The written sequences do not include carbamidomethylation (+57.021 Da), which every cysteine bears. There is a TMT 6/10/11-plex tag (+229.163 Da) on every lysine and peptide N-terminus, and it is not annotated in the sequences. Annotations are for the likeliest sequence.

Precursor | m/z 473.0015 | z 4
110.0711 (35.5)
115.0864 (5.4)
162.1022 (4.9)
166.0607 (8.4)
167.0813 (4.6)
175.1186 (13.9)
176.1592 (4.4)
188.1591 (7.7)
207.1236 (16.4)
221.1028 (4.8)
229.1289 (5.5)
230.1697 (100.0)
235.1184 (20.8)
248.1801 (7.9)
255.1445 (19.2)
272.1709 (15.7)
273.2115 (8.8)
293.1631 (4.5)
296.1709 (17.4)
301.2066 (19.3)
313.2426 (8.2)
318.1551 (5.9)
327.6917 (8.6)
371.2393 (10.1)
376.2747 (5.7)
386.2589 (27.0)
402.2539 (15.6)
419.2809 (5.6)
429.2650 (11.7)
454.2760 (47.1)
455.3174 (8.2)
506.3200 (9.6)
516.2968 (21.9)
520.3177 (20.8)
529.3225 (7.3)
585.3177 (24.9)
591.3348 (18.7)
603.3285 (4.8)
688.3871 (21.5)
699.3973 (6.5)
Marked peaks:
| m/z | ion |
|---|---|
| 110.0711 | H immonium |
| 175.1186 | y1 |
| 230.1697 | whole tag |
| 255.1445 | y2-NH3 |
| 272.1709 | y2 |
| 273.2115 | a1 |
| 301.2066 | b1 |
| 371.2393 | y3 |
| 402.2539 | b2 |
| 454.2760 | y4-CH4SO |
| 516.2968 | b3 |
| 520.3177 | b6-H3PO4^2 |
| 585.3177 | b4-H3PO4 |
| 591.3348 | y5-CH4SO |
| 688.3871 | y6-CH4SO |
Best match: ATNS[Phospho]PKPHM[Oxidation]VPR - 0.99
Modified residues: phosphorylation on S4 and oxidation on M9; Precursor error: -1.4 ppm; Intensity explained: 64%; Species: Homo sapiens; Precursor neutral mass: 1887.977 Da; Stretches of unproven order: S4-M9

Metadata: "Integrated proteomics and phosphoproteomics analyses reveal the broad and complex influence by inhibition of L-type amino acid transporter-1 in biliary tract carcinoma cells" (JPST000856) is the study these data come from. The biological source of the sample is Homo sapiens. The sample: strain: KKU-100; material: biliary tract cancer cells; extract: IMAC phosphopeptide enrichment. The peptides result from digestion with trypsin. For these measurements the instrument was Q Exactive.